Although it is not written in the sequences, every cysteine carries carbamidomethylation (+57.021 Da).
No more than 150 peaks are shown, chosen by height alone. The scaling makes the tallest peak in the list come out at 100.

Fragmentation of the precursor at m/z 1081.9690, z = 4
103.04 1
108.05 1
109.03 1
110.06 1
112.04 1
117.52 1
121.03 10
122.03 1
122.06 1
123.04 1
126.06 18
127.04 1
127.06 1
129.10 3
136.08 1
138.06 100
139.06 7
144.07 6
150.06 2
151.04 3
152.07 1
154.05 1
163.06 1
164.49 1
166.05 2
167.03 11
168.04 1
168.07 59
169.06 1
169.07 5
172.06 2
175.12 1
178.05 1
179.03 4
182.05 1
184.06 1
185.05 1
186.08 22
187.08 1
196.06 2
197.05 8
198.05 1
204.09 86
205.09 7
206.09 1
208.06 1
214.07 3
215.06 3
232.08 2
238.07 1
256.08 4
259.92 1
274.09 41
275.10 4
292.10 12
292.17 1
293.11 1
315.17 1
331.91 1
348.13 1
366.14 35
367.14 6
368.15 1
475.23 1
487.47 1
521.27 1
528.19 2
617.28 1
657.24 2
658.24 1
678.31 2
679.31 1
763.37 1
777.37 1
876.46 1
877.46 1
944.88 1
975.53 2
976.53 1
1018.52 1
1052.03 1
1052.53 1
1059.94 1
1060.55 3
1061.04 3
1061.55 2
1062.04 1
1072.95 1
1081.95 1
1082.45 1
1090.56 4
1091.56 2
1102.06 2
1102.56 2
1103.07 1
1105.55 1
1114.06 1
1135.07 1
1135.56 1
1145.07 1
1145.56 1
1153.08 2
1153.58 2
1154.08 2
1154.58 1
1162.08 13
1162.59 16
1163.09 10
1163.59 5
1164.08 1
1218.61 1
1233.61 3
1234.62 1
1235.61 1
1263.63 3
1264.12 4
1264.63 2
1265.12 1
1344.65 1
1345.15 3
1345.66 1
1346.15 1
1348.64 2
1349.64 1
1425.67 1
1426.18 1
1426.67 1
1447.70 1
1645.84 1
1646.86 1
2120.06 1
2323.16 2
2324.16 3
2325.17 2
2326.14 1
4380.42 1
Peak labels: 175.12 y(1), 763.37 b(8), 876.46 b(9), 975.53 b(10), 1090.56 b(11), 1645.84 b(17), 138.06 HexNAc fragment, 144.07 HexNAc fragment, 168.07 HexNAc-2H2O, 186.08 HexNAc-H2O, 204.09 HexNAc, 274.09 NeuAc-H2O, 292.10 NeuAc, 366.14 HexHexNAc, 528.19 Hex2HexNAc, 657.24 HexHexNAcNeuAc, 1060.55 Y0++, 1162.08 Y1++, 1263.63 Y2++, 1344.65 Y3++, 1425.67 Y4++, 2323.16 Y1, 139.06 HexNAc fragment isotope, 169.07 HexNAc-2H2O isotope, 187.08 HexNAc-H2O isotope, 205.09 HexNAc isotope, 206.09 HexNAc 2nd isotope, 275.10 NeuAc-H2O isotope, 293.11 NeuAc isotope, 367.14 HexHexNAc isotope, 368.15 HexHexNAc 2nd isotope, 658.24 HexHexNAcNeuAc isotope, 877.46 b(9) isotope, 976.53 b(10) isotope, 1061.04 Y0++ isotope, 1061.55 Y0++ 2nd isotope, 1062.04 Y0++ 3rd isotope, 1091.56 b(11) isotope, 1162.59 Y1++ isotope, 1163.09 Y1++ 2nd isotope, 1163.59 Y1++ 3rd isotope, 1264.12 Y2++ isotope, 1264.63 Y2++ 2nd isotope, 1265.12 Y2++ 3rd isotope, 1345.15 Y3++ isotope, 1345.66 Y3++ 2nd isotope, 1426.18 Y4++ isotope, 1426.67 Y4++ 2nd isotope, 1646.86 b(17) isotope, 2324.16 Y1 isotope, 2325.17 Y1 2nd isotope
Best hit: YKGTAGNALVDGASQLVGEN[Glycan:HexNAc4Hex5NeuAc2]R [90%]
PTMs: an N-glycan of composition HexNAc4Hex5NeuAc2 on N20
Calculated mass: 4323.8382 Da
Precursor mass error: +2.0 ppm
Share of listed intensity explained: 78%
Cleavages seen: 6 of 20
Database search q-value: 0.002
Source protein: Fibrinogen beta chain (FGB, F6PH38)
Location: 379-399
Neutral mass: 4323.847 Da

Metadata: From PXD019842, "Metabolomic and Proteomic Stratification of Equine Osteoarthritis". The biological source of the sample is Equus caballus. Conditions of this sample: material: synovial fluid; extract: native (no depletion). Proteolysis was carried out with trypsin. Mass spectrometer used: Q Exactive.